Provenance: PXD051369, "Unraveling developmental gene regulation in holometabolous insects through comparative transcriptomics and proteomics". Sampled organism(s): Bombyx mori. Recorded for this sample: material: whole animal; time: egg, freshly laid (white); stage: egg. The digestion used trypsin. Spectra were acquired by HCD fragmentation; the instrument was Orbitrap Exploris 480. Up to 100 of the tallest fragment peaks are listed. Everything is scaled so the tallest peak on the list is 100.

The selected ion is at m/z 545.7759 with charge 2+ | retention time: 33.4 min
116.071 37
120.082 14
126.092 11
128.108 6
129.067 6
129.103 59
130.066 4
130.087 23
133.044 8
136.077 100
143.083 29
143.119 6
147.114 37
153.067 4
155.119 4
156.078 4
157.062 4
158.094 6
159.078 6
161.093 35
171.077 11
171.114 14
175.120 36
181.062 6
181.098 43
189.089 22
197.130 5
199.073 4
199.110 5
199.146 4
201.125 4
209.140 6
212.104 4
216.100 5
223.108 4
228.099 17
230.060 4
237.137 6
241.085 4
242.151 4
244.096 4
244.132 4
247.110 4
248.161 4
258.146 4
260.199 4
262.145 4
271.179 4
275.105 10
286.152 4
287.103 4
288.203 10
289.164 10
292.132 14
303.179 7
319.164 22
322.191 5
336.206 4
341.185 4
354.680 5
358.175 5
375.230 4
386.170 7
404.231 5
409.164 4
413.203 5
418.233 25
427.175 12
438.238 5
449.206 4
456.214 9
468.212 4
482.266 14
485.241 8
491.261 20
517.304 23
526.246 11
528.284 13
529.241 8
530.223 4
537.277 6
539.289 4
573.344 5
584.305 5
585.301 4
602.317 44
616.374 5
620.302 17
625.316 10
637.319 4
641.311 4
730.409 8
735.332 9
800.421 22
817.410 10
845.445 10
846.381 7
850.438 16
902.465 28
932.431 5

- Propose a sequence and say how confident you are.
  STGDNVVVGDK
Assignment confidence: 99%

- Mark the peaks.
  129.103 y1-H2O, 130.087 y1-NH3, 147.114 y1, 161.093 a2, 171.077 b2-H2O, 189.089 b2, 228.099 b3-H2O, 244.132 y2-H2O, 262.145 y2, 287.103 GDN internal, 319.164 y3, 386.170 GDNV internal, 418.233 y4, 517.304 y5, 616.374 y6, 730.409 y7, 845.445 y8, 902.465 y9

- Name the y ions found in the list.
  y1, y2, y3, y4, y5, y6, y7, y8 and y9.

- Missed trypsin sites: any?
  Zero missed sites.